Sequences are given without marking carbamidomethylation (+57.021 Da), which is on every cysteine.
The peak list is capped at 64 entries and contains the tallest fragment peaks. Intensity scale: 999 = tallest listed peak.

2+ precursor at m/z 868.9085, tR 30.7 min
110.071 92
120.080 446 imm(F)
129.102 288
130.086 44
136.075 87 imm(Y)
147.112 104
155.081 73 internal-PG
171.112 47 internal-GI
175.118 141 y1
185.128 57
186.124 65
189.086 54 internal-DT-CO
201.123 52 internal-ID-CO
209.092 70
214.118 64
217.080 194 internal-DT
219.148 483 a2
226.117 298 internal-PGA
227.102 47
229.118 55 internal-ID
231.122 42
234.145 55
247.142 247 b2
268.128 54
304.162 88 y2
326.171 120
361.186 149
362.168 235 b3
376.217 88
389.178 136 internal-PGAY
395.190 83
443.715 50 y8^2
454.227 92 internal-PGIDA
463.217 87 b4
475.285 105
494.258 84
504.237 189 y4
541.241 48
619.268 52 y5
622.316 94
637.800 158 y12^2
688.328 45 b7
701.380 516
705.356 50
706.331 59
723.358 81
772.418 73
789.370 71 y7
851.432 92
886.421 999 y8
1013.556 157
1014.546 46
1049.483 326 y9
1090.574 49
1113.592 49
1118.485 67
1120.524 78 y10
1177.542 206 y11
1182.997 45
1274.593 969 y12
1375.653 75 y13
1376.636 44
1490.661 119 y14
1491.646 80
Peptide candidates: {"FVDTPGAYPGIDAEER": 0.99}
Theoretical neutral mass: 1735.8053 Da
Precursor error: -1.7 ppm
Cleavages seen: 12 of 15
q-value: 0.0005
Observed mass: 1735.802 Da
Termini: one end was not made by the enzyme
Residues whose order the peaks leave open: F1-V2, G10-I11, A13-E14

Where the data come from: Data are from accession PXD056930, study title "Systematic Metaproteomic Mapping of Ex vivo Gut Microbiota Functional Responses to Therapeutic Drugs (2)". The digest was prepared with trypsin. The fragmentation method was HCD, and the measurements were made on Orbitrap Exploris 480.